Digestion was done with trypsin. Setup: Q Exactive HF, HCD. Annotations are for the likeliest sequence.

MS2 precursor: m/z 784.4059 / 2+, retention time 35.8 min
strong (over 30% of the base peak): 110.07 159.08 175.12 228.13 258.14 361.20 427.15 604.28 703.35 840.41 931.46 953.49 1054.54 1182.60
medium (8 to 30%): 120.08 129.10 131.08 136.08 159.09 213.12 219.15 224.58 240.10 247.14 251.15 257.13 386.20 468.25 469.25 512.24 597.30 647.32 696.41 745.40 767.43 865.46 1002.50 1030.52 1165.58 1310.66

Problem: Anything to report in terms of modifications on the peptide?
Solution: No, there is none to report.

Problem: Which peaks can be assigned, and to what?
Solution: immonium H = 110.07, a2 = 131.08, b2 = 159.08, immonium W = 159.09, y1 = 175.12, int. VQ = 228.13, int. IH = 251.15, int. QQ = 257.13, b3 = 258.14, y2 = 361.20, b4 = 386.20, y8-H2O++ = 468.25, b6-H2O = 597.30, y5 = 604.28, y11-NH3++ = 647.32, y6 = 703.35, y7 = 840.41, b8 = 865.46, y8 = 953.49, y9 = 1054.54, y10-NH3 = 1165.58, y10 = 1182.60, y11 = 1310.66

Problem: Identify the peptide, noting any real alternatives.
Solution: SAVQQTIHVGGEWR 99%

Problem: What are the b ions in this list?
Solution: b2, b3, b4 and b8.

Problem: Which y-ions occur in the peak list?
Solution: y1, y2, y5, y6, y7, y8, y9, y10 and y11.

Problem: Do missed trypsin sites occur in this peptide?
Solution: Missed cleavages: none.